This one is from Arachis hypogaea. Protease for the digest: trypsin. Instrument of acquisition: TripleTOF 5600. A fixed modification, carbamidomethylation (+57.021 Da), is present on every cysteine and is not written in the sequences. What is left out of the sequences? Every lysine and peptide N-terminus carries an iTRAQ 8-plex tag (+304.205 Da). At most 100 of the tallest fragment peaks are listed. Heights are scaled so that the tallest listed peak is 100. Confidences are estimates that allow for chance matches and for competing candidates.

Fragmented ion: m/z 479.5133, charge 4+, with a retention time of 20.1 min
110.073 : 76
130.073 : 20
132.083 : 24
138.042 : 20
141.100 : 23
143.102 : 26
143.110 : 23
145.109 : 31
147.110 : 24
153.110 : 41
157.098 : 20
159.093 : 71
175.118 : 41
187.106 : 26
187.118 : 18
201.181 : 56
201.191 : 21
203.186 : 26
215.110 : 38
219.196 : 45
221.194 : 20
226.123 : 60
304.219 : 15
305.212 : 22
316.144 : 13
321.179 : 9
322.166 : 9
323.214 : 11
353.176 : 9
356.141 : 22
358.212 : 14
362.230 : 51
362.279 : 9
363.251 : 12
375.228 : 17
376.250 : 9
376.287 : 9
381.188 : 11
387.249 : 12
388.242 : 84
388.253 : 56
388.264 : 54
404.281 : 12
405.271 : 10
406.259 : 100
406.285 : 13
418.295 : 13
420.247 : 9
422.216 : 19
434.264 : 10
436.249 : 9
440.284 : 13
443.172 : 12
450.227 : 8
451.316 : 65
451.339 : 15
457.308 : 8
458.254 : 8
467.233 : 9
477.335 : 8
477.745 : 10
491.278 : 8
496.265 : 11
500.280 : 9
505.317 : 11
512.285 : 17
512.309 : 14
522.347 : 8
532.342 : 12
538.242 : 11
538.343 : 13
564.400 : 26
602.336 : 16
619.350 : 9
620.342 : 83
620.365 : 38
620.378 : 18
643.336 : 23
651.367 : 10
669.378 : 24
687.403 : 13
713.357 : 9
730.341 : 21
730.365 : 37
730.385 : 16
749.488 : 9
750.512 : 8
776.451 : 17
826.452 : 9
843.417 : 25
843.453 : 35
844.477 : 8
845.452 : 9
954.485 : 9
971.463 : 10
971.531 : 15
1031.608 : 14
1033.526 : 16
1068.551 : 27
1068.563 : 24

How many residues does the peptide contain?
Its length is 15 residues.

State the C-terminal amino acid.
Arginine (R)

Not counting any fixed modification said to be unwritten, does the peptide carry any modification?
No, there is none to report.

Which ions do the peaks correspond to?
y1 +R	175.12
y3 +SI	375.23
y4 +H	512.29
y5 +M	643.34
y5++	322.17
y6 +S	730.37
y7 +L	843.45
y9 +PQ	1068.56
b1 +T	406.26
b3 +VD	620.37
b5 +VG	776.45
y3-NH3	358.21
y8-NH3	954.49
y8-NH3++	477.75
b3-H2O	602.34
a2	477.34
internal-SMH	356.14
internal-SMHS	443.17
imm H	110.07
tag ion	305.21

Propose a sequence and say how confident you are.
TVDVGAPQLSMHSIR
Posterior probability: 0.99